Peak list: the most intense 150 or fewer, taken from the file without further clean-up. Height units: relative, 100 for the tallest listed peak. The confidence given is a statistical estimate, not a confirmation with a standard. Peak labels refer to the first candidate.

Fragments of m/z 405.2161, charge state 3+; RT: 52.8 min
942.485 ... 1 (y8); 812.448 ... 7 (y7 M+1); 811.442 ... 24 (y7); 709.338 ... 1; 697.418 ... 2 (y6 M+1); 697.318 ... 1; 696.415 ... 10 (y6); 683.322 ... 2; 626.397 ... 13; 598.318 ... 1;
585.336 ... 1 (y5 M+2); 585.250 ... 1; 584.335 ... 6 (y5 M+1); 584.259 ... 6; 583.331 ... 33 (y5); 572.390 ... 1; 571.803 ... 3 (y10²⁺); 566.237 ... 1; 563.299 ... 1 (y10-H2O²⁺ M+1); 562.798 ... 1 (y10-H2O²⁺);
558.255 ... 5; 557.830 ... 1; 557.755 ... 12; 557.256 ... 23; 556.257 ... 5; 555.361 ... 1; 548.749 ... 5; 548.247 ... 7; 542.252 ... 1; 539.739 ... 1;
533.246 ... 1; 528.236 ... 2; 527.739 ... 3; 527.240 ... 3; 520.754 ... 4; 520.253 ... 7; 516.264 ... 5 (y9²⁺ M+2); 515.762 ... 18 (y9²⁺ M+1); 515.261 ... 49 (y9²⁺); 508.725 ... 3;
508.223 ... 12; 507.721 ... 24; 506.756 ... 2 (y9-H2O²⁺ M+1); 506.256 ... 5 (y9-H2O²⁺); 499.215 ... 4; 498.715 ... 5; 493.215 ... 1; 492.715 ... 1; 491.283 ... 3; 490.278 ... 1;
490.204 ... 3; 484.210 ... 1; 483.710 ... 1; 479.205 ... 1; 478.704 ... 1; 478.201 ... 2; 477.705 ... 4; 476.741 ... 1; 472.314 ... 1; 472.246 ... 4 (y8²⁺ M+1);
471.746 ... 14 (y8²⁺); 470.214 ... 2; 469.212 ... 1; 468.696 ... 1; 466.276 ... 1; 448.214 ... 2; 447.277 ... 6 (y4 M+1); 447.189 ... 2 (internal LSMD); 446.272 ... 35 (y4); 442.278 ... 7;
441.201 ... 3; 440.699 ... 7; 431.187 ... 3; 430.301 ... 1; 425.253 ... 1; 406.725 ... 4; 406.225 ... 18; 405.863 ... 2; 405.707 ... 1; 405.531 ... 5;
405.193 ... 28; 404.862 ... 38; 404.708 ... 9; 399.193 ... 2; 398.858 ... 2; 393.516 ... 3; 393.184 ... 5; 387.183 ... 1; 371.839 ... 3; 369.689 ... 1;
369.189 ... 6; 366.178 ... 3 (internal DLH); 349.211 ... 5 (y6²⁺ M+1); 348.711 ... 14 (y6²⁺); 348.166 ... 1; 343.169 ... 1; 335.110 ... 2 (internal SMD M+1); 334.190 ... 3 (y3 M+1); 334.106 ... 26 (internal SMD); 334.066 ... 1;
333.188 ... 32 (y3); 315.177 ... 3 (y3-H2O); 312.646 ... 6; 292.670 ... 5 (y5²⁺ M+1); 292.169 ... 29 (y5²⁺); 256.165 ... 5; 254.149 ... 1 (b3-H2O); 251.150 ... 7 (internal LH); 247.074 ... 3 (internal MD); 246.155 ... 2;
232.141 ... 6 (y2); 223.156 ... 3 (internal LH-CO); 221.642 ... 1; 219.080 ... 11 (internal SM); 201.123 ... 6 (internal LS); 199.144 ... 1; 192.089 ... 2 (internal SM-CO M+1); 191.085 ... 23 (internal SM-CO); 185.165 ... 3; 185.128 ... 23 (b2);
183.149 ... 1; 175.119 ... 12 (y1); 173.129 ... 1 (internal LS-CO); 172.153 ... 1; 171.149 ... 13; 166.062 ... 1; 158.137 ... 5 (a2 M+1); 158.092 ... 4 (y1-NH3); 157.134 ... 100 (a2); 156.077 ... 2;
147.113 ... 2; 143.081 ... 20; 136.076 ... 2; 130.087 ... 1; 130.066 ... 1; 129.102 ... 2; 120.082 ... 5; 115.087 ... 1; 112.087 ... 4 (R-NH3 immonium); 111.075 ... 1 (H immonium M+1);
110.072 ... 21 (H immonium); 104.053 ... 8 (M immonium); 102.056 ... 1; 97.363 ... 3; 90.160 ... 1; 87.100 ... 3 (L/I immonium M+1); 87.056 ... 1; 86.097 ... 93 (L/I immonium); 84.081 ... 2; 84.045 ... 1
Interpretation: ALSMDLHLTGR
ID confidence: 99%
Runners-up: none close
Calculated monoisotopic mass: 1212.6285 Da; Backbone bonds with an ion: 10 of 10; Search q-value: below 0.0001; Neutral mass: 1212.626 Da; Order taken from the database: none

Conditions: The sample was obtained from Paracoccus denitrificans SD1. Recorded for this sample: material: cells. The digestion used trypsin. For these measurements the instrument was Orbitrap Exploris 480 and fragmentation was done by HCD.